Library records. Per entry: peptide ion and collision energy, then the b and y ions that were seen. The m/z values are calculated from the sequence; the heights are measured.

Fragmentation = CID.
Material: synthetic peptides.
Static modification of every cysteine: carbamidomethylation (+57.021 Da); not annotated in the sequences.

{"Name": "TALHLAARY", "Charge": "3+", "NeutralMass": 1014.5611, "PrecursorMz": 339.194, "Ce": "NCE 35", "peak_list": {"173.0921": [164, "b2"], "182.0812": [18, "y1"], "205.1133": [2, "y3 2+"], "212.1212": [5, "b4 2+"], "268.6632": [17, "b5 2+"], "286.1761": [1, "b3"], "297.1739": [42, "y5 2+"], "304.1818": [16, "b6 2+"], "339.7003": [1, "b7 2+"], "365.7034": [44, "y6 2+"], "409.2194": [41, "y3"], "417.7509": [8, "b8 2+"], "422.2454": [999, "y7 2+"], "457.7640": [506, "y8 2+"], "480.2565": [48, "y4"], "536.3191": [1, "b5"], "593.3406": [56, "y5"], "607.3562": [1, "b6"], "730.3995": [1, "y6"]}}

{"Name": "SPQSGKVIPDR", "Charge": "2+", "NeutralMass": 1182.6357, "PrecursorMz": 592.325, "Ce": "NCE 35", "peak_list": {"175.1190": [247, "y1"], "185.0921": [20, "b2"], "290.1459": [15, "y2"], "300.1792": [3, "y5 2+"], "313.1506": [77, "b3"], "364.2267": [21, "y6 2+"], "387.1987": [999, "y3"], "392.7374": [11, "y7 2+"], "399.2294": [3, "b8 2+"], "400.1827": [107, "b4"], "436.2534": [81, "y8 2+"], "447.7558": [1, "b9 2+"], "457.2041": [83, "b5"], "500.2827": [882, "y4"], "505.2693": [17, "b10 2+"], "548.8091": [491, "y10 2+"], "585.2991": [169, "b6"], "599.3511": [476, "y5"], "684.3675": [237, "b7"], "727.4461": [176, "y6"], "784.4676": [447, "y7"], "797.4516": [611, "b8"], "871.4996": [764, "y8"], "894.5043": [3, "b9"], "999.5582": [117, "y9"], "1009.5313": [353, "b10"], "1096.6110": [1, "y10"]}}

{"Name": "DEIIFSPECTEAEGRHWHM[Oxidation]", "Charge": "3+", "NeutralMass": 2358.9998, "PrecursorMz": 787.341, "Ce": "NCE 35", "peak_list": {"245.0768": [64, "b2"], "245.0994": [64, "y3 2+"], "303.1122": [2, "y2"], "358.1609": [175, "b3"], "471.2449": [109, "b4"], "489.1915": [12, "y3"], "520.2300": [15, "y8 2+"], "618.3134": [76, "b5"], "626.2504": [10, "y4"], "635.2751": [18, "y10 2+"], "705.3454": [77, "b6"], "715.2904": [29, "y11 2+"], "779.8117": [205, "y12 2+"], "782.3515": [3, "y5"], "802.3981": [9, "b7"], "828.3381": [239, "y13 2+"], "839.3729": [24, "y6"], "867.8856": [387, "b15 2+"], "871.8541": [510, "y14 2+"], "931.4407": [8, "b8"], "936.4150": [59, "b16 2+"], "945.3883": [999, "y15 2+"], "968.4155": [12, "y7"], "1029.4547": [12, "b17 2+"], "1039.4526": [15, "y8"], "1058.4724": [105, "y17 2+"], "1091.4714": [14, "b9"], "1097.9841": [9, "b18 2+"], "1168.4952": [60, "y9"], "1192.5190": [3, "b10"], "1269.5430": [6, "y10"], "1321.5616": [1, "b11"], "1392.5988": [1, "b12"], "1521.6414": [2, "b13"]}}

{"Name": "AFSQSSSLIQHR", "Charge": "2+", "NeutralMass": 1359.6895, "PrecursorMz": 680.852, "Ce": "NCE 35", "peak_list": {"219.1128": [47, "b2"], "306.1448": [39, "b3"], "312.1779": [200, "y2"], "377.2219": [2, "y6 2+"], "420.7379": [11, "y7 2+"], "434.2034": [31, "b4"], "440.2365": [608, "y3"], "464.2540": [54, "y8 2+"], "521.2354": [63, "b5"], "528.2833": [106, "y9 2+"], "553.3205": [461, "y4"], "571.7993": [999, "y10 2+"], "608.2675": [48, "b6"], "645.3335": [188, "y11 2+"], "666.4045": [211, "y5"], "695.2995": [13, "b7"], "753.4366": [377, "y6"], "808.3835": [64, "b8"], "840.4686": [491, "y7"], "921.4677": [97, "b9"], "927.5007": [645, "y8"], "1049.5262": [45, "b10"], "1055.5592": [96, "y9"], "1142.5913": [170, "y10"], "1186.5851": [121, "b11"]}}

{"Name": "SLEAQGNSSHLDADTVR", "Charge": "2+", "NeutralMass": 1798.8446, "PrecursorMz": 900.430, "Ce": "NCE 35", "peak_list": {"274.1874": [6, "y2"], "330.1660": [45, "b3"], "375.2350": [474, "y3"], "401.2031": [88, "b4"], "463.7382": [18, "y8 2+"], "490.2620": [151, "y4"], "506.2281": [2, "b10 2+"], "507.2542": [6, "y9 2+"], "529.2617": [70, "b5"], "561.2991": [728, "y5"], "562.7702": [18, "b11 2+"], "586.2831": [38, "b6"], "607.7916": [33, "y11 2+"], "620.2836": [5, "b12 2+"], "636.3024": [124, "y12 2+"], "655.8022": [12, "b13 2+"], "676.3260": [709, "y6"], "700.3260": [111, "b7"], "700.3317": [111, "y13 2+"], "713.3157": [5, "b14 2+"], "735.8502": [611, "y14 2+"], "763.8395": [11, "b15 2+"], "787.3581": [58, "b8"], "789.4101": [519, "y7"], "800.3715": [530, "y15 2+"], "813.3737": [22, "b16 2+"], "856.9136": [59, "y16 2+"], "926.4690": [531, "y8"], "1011.4490": [228, "b10"], "1013.5010": [486, "y9"], "1100.5331": [480, "y10"], "1124.5331": [432, "b11"], "1214.5760": [292, "y11"], "1239.5601": [686, "b12"], "1271.5974": [999, "y12"], "1399.6560": [129, "y13"], "1425.6240": [506, "b14"], "1470.6931": [88, "y14"], "1526.6718": [32, "b15"], "1599.7357": [37, "y15"], "1625.7401": [135, "b16"]}}

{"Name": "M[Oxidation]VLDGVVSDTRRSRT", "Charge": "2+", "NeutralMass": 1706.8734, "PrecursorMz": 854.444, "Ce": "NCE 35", "peak_list": {"247.1111": [1, "b2"], "276.1666": [2, "y2"], "360.1952": [5, "b3"], "363.1987": [9, "y3"], "446.2414": [1, "y7 2+"], "475.2221": [16, "b4"], "489.7574": [6, "y8 2+"], "519.2997": [14, "y4"], "532.2436": [3, "b5"], "539.2916": [5, "y9 2+"], "595.2977": [111, "b11 2+"], "617.3365": [672, "y11 2+"], "631.3120": [17, "b6"], "674.8500": [23, "y12 2+"], "716.8643": [19, "b13 2+"], "730.3804": [33, "b7"], "731.3920": [31, "y13 2+"], "776.4485": [265, "y6"], "780.9263": [13, "y14 2+"], "794.9149": [999, "b14 2+"], "817.4124": [24, "b8"], "891.4755": [6, "y7"], "932.4393": [87, "b9"], "978.5075": [3, "y8"], "1033.4871": [1, "b10"], "1176.6444": [2, "y10"], "1189.5881": [11, "b11"], "1233.6658": [4, "y11"], "1345.6892": [16, "b12"], "1348.6927": [3, "y12"], "1432.7213": [3, "b13"]}}